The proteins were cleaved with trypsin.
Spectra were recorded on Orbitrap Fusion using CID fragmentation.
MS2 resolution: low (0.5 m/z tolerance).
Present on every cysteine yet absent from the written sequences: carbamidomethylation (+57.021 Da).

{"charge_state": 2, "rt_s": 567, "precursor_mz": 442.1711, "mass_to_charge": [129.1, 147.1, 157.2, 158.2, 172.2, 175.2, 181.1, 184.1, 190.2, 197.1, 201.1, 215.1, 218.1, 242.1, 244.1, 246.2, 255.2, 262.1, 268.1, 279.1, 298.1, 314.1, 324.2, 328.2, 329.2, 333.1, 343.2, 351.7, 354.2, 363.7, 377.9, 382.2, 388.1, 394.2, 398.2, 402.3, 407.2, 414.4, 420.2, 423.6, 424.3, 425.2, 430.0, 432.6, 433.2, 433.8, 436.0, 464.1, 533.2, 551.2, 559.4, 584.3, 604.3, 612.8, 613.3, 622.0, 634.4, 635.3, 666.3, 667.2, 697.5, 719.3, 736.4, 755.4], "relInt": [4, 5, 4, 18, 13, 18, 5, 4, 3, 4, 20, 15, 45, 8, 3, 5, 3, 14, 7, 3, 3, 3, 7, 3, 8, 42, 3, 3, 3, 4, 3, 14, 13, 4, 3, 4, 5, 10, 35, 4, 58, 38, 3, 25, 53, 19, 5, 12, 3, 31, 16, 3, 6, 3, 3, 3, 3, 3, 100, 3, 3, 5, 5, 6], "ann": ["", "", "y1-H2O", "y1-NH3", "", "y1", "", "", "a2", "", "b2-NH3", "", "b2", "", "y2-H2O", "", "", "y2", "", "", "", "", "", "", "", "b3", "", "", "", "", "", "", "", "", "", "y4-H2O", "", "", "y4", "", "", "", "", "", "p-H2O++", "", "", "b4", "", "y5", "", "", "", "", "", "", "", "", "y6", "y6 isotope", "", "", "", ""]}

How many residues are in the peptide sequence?
Length: 8 residues.

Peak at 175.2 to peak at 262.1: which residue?
Observed difference: 86.9. Matching residue: serine (S). Residue mass: 87.0.

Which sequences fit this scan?
GCDMSASR - secure

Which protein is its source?
pyruvate dehydrogenase (acetyl-transferring) (AB1Y20_023430, A0AB34JG81), residues 399 to 406.